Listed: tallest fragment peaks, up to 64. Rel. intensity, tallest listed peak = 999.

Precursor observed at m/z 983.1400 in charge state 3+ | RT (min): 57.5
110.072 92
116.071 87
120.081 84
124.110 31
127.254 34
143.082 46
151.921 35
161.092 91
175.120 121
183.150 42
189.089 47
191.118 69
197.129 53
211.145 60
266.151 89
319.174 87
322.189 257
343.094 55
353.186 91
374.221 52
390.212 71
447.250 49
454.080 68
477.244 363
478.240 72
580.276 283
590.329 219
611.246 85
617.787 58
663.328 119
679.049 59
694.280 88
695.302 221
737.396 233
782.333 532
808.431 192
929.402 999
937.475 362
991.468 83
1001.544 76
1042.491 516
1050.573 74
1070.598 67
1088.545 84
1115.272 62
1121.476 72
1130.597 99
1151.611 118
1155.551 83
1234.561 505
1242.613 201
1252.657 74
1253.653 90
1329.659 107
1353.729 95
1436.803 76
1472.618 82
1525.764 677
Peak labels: 175.120 y(1)+ +R, 322.189 y(2)+ +F, 580.276 y(4)+ +EE, 695.302 y(5)+ +D, 782.333 y(6)+ +S, 929.402 y(7)+ +F, 1042.491 y(8)+ +L, 1242.613 y(10)+ +SL, 1329.659 y(11)+ +S, 1525.764 y(13)+ +PV, 189.089 b(2)+ +ST, 161.092 a(2)+, 183.150 int LP-CO, 197.129 int PV, 211.145 int LP, 266.151 int PPA, 353.186 int PPAS, 110.072 imm(H), 120.081 imm(F)
Putative peptide: STPPASYSMYSHLPVSSLLFSDEEFR (90%)
Modifications: none
Chemical formula: C133H195N31O43S
Mass error: +8.0 ppm
Matched intensity: 52%
Protein: B-cell lymphoma 6 protein (BCL6, P41182)
Observed mass: 2946.398 Da

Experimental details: This one is from Homo sapiens. Ions fragmented via HCD.